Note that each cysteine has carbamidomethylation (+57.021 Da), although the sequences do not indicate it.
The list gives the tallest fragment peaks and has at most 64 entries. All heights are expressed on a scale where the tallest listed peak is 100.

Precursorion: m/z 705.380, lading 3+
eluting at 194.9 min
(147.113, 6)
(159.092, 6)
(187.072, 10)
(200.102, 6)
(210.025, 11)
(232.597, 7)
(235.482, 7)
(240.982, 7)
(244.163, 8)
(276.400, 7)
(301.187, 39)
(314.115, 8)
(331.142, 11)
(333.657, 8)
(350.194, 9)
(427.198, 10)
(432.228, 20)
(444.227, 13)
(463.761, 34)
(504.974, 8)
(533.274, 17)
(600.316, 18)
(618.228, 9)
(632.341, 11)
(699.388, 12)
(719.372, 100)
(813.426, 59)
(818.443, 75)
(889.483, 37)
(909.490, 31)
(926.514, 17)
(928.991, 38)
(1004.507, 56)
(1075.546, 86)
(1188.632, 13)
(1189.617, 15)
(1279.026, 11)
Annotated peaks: 147.113 -> y1 +K | 244.163 -> y2 +P | 301.187 -> y3 +G | 432.228 -> y4 +M | 533.274 -> y5 +T | 632.341 -> y6 +V | 719.372 -> y7 +S | 818.443 -> y8 +V | 889.483 -> y9 +A | 1004.507 -> y10 +D | 1075.546 -> y11 +A | 1188.632 -> y12 +L | 200.102 -> b2 +QA | 331.142 -> b3 +M | 444.227 -> b4 +L | 600.316 -> b6 +VG | 699.388 -> b7 +V | 813.426 -> b8 +N | 926.514 -> b9 +L | 314.115 -> b3-NH3 | 427.198 -> b4-NH3 | 909.490 -> b9-NH3 | 187.072 -> int AD
Likeliest peptide: QAMLVGVNLLADAVSVTMGPK - 99%
PTMs: none; Elemental formula: C92H160N24O28S2; Matched intensity: 79%; Bonds covered: 18 of 20; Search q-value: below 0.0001; From protein: Chaperonin homolog Hsp-60, mitochondrial (hsp-60, P50140); Position in protein: 29-49; Observed mass: 2113.118 Da; Order not shown by the fragments: Q1-A2, V5-G6

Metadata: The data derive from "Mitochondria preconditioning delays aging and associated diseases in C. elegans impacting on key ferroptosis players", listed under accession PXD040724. Derived from Caenorhabditis elegans. Experimental condition: material: whole worms; extract: tryptic digest of worm lysate. Enzyme: trypsin. The mass spectrometer used for acquisition was Q Exactive.